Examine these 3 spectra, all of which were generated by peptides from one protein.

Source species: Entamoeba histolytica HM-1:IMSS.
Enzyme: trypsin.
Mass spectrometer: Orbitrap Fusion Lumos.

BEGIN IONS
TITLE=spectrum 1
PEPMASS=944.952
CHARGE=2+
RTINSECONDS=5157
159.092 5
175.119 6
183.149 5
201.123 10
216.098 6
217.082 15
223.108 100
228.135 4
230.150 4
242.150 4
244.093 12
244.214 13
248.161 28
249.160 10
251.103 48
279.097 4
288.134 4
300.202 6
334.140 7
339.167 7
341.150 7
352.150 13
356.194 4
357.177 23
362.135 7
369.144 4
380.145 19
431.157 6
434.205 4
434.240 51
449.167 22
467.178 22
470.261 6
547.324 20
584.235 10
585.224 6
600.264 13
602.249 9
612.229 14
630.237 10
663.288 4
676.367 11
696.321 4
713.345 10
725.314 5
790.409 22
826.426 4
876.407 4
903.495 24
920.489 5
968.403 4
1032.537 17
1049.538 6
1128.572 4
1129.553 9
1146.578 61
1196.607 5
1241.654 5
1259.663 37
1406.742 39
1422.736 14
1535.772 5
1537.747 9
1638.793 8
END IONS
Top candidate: SYTDYINELNEIWTK, probability 99%
Fragment assignments: 159.092 immonium W | 216.098 internal NE-CO | 217.082 internal TD | 223.108 a(2) | 228.135 internal IN | 230.150 y(2)-H2O | 244.093 internal NE | 248.161 y(2) | 251.103 b(2) | 279.097 internal DY | 288.134 internal WT | 334.140 b(3)-H2O | 339.167 internal INE-H2O | 352.150 b(3) | 357.177 internal INE | 362.135 internal YTD-H2O | 380.145 internal YTD | 434.240 y(3) | 449.167 b(4)-H2O | 467.178 b(4) | 470.261 internal INEL | 547.324 y(4) | 602.249 a(5) | 612.229 b(5)-H2O | 630.237 b(5) | 676.367 y(5) | 725.314 b(6)-H2O | 790.409 y(6) | 903.495 y(7) | 968.403 b(8)-H2O | 1032.537 y(8) | 1128.572 y(9)-H2O | 1129.553 y(9)-NH3 | 1146.578 y(9) | 1241.654 y(10)-H2O | 1259.663 y(10) | 1422.736 y(11) | 1537.747 y(12) | 1638.793 y(13)

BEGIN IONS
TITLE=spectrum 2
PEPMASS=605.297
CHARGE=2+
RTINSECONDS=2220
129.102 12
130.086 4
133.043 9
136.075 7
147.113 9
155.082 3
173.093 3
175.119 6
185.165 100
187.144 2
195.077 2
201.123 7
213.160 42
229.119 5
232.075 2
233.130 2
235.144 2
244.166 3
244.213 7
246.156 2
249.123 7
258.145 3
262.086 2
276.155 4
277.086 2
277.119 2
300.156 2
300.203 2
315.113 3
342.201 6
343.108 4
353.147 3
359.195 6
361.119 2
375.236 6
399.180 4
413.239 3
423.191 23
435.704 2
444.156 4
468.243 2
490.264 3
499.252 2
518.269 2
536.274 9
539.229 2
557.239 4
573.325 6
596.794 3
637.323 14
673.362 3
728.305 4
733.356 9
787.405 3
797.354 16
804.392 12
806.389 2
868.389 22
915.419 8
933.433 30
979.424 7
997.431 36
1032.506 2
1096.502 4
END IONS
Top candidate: LVEAC[Carbamidomethyl]TIM[Oxidation]EK, probability 99%
Fragment assignments: 129.102 y(1)-H2O | 130.086 y(1)-NH3 | 133.043 immonium C(cam) | 147.113 y(1) | 185.165 a(2) | 201.123 internal VE-CO | 213.160 b(2) | 229.119 internal VE | 232.075 internal AC[Carbamidomethyl] | 258.145 y(2)-H2O | 262.086 internal C[Carbamidomethyl]T | 276.155 y(2) | 277.086 internal M[Oxidation]E | 300.156 internal VEA | 342.201 b(3) | 343.108 internal EAC[Carbamidomethyl]-H2O | 359.195 y(3)-CH4SO | 361.119 internal EAC[Carbamidomethyl] | 399.180 y(6)^2+ | 413.239 b(4) | 423.191 y(3) | 518.269 y(4)-H2O | 536.274 y(4) | 573.325 y(5)-CH4SO | 637.323 y(5) | 733.356 y(6)-CH4SO | 787.405 b(7) | 797.354 y(6) | 804.392 y(7)-CH4SO | 868.389 y(7) | 933.433 y(8)-CH4SO | 979.424 y(8)-H2O | 997.431 y(8) | 1032.506 y(9)-CH4SO | 1096.502 y(9)

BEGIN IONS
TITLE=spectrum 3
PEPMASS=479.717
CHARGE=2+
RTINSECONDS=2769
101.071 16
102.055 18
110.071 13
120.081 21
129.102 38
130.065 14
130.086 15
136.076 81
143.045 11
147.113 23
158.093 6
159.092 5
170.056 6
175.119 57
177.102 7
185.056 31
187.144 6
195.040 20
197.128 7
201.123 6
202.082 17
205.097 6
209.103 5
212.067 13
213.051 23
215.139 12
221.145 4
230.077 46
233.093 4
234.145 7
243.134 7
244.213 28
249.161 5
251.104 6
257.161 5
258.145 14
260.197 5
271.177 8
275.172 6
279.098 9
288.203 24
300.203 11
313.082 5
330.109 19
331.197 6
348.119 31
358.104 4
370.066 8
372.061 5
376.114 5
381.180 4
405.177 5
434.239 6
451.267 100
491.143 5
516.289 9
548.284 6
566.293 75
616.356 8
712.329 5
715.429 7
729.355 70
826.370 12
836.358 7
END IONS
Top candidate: DNYDYLR, probability 99%
Fragment assignments: 136.076 immonium Y | 158.093 y(1)-NH3 | 175.119 y(1) | 202.082 a(2) | 212.067 b(2)-H2O | 213.051 b(2)-NH3 | 230.077 b(2) | 251.104 internal YD-CO | 271.177 y(2)-NH3 | 279.098 internal YD | 288.203 y(2) | 376.114 b(3)-NH3 | 434.239 y(3)-NH3 | 451.267 y(3) | 491.143 b(4)-NH3 | 548.284 y(4)-H2O | 566.293 y(4) | 712.329 y(5)-NH3 | 729.355 y(5) | 826.370 y(6)-NH3

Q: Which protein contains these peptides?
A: BAR/SH3 domain containing protein (EHI_091530, C4M9E1).

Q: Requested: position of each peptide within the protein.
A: LVEACTIMEK (109-118), DNYDYLR (163-169), SYTDYINELNEIWTK (197-211).

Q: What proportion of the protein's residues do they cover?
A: 10% coverage, from 32 of 334 residues.